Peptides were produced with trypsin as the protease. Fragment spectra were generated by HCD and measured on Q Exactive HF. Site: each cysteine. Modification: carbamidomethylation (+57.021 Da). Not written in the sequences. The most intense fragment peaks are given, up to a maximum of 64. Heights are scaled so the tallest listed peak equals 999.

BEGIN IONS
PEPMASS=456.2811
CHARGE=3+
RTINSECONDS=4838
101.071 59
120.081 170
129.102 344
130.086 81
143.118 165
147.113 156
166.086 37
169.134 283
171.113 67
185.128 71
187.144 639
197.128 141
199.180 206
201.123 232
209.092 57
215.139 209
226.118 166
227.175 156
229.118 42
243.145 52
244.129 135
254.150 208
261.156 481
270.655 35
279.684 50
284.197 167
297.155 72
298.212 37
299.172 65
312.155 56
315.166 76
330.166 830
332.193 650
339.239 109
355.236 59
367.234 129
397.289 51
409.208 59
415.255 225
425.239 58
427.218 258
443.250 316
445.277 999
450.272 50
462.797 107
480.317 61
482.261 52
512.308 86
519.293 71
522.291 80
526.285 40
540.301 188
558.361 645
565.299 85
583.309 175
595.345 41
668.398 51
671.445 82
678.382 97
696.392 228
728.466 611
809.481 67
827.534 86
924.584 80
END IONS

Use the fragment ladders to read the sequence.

The precursor's neutral mass is 1365.821 Da, given m/z 456.2811 and charge 3+.

The y ions, taken from the C-terminus, build up from water plus a proton (19.018):
y1 147.113: +128.095 = K
y2 261.156: +114.043 = N
y3 332.193: +71.037 = A
y4 445.277: +113.084 = L/I
y5 558.361: +113.084 = L/I
y6 671.445: +113.084 = L/I
y7 728.466: +57.021 = G
y8 827.534: +99.068 = V
y9 924.584: +97.050 = P
Last y -> MH+ (whole peptide): 442.24 = an unread stretch

b ions read from the N-terminal end; the starting point is a proton (1.007):
b2 215.139: +214.132 = possibly L/I + T
b3 330.166: +115.027 = D
b4 443.250: +113.084 = L/I
b5 540.301: +97.051 = P
b 696.392: +156.091 = possibly R, or G + V
b 809.481: +113.089 = L/I

These singly charged ions give only part of the sequence: <214.132>DLPVGLLLANK. Leu and Ile weigh the same, so both are written L.

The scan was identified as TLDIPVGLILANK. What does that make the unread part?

The gap of 214.132 is TL, calculated 214.132.
The whole peptide comes to 1365.823 Da, against 1365.821 measured.

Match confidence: 0.99
Annotated peaks: 129.102 = y1-18, 130.086 = y1-17, 143.118 = int. GL-28, 147.113 = y1, 171.113 = int. GL, 185.128 = int. LA, 187.144 = a2, 197.128 = b2-18, 199.180 = int. LI-28, 201.123 = int. LD-28, 215.139 = b2, 227.175 = int. LI, 229.118 = int. LD, 243.145 = y2-18, 244.129 = y2-17, 254.150 = int. PVG, 261.156 = y2, 279.684 = y5^2+, 284.197 = int. GLI, 298.212 = int. ILA, 299.172 = int. LAN, 312.155 = b3-18, 315.166 = y3-17, 330.166 = b3, 332.193 = y3, 367.234 = int. IPVG, 415.255 = a4, 425.239 = b4-18, 443.250 = b4, 445.277 = y4, 462.797 = y9^2+, 480.317 = int. PVGLI, 512.308 = a5, 522.291 = b5-18, 540.301 = b5, 558.361 = y5, 668.398 = a7, 671.445 = y6, 678.382 = b7-18, 696.392 = b7, 728.466 = y7, 809.481 = b8, 827.534 = y8, 924.584 = y9